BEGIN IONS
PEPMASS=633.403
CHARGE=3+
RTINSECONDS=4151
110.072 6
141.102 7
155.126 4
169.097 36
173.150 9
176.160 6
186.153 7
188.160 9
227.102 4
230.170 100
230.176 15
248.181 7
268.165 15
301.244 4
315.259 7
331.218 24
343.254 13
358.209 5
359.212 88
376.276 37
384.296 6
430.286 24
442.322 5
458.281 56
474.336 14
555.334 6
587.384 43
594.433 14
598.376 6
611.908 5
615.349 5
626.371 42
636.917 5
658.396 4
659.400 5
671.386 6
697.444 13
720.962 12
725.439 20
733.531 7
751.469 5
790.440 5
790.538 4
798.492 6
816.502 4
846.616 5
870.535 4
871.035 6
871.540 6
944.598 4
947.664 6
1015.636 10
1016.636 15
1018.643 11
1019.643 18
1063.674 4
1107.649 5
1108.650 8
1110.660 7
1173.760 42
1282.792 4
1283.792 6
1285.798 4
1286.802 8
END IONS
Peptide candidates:
1. (tmt)-EVPAVPETLK(tmt)K(tmt) (99%)
Modifications: a TMT 6/10/11-plex tag on the N-terminus, a TMT 6/10/11-plex tag on K10 and a TMT 6/10/11-plex tag on K11
Formula: C79[13C]12H155N16[15N]3O23
From protein: Large ribosomal subunit protein uL30 (RPL7, P18124)
Residues: 10-20
Organism: Homo sapiens
Stretches of unproven order: P6-E7
Fragment ions:
141.102,internal PA-CO
169.097,internal PA
227.102,internal PE
230.170,whole tag
268.165,internal VPA
331.218,a1
359.212,b1
376.276,y1
430.286,a2
458.281,b2
474.336,y4++
555.334,b3
587.384,y6++
598.376,a4
626.371,b4
636.917,y7++
697.444,a5
720.962,y9++
725.439,b5
733.531,y2
798.492,internal PETLK(tmt)
846.616,y3
947.664,y4
1173.760,y6

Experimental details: Sample: Homo sapiens. Human cells were infected with SARS-CoV-2 and their proteome and translatome were profiled at 2, 6, 10 and 24 hours after infection. Samples were multiplexed with TMT labelling, with a bridge channel of control sample, and the pooled multiplex was fractionated by high-pH reversed-phase chromatography. Digestion was done with trypsin. Recorded with HCD fragmentation (instrument: Q Exactive HF).